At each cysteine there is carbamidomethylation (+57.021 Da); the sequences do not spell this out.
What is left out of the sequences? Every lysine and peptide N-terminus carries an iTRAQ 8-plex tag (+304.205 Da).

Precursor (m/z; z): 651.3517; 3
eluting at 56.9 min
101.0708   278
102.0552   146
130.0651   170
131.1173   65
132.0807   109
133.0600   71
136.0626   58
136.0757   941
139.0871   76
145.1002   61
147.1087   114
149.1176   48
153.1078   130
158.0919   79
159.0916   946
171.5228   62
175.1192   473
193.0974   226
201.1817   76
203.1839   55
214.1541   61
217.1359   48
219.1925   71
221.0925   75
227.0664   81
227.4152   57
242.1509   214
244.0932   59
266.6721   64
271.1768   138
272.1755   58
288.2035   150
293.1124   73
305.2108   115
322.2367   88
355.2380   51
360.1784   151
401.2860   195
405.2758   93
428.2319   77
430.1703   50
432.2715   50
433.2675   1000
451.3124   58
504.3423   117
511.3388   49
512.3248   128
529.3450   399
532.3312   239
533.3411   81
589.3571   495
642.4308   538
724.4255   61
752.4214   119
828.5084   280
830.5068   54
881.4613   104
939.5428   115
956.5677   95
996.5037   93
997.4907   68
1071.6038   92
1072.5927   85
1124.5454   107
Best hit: QVGYEDQWLQLLR (99%)
Modified residues: only the fixed ones
Chemical formula: C82[13C]7H138N23[15N]O25
Calculated monoisotopic mass: 1951.0470 Da
Precursor error: -7.0 ppm
Matched intensity: 79%
Bonds covered: 12 of 12
From protein: Procollagen-lysine,2-oxoglutarate 5-dioxygenase 3 (PLOD3, A0A8C2RKA0)
Taxon: Capra hircus
Measured neutral mass: 1951.033 Da
Peaks accounted for:
imm(Q)	101.0708
imm(E)	102.0552
imm(Y)	136.0757
y1-NH3	158.0919
imm(W)	159.0916
y1	175.1192
internal GY-CO	193.0974
internal LQ-CO	214.1541
internal GY	221.0925
internal LQ	242.1509
internal DQ	244.0932
y2-NH3	271.1768
y2	288.2035
internal YE	293.1124
whole tag	305.2108
y3	401.2860
a1	405.2758
internal QWL	428.2319
internal DQW	430.1703
b1	433.2675
a2	504.3423
y4-NH3	512.3248
y4	529.3450
b2	532.3312
b3	589.3571
y5	642.4308
a4	724.4255
b4	752.4214
y6	828.5084
b5	881.4613
y7-NH3	939.5428
y7	956.5677
b6	996.5037
y8	1071.6038
b7	1124.5454

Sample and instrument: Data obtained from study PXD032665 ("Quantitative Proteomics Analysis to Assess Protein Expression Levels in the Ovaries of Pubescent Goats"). The sample analysed here came from Capra hircus. Experimental condition: strain: Anhui white goat; material: ovary; itraq mix: prepubertal and pubertal ovaries. The digestion used trypsin. MS/MS acquired on Q Exactive HF.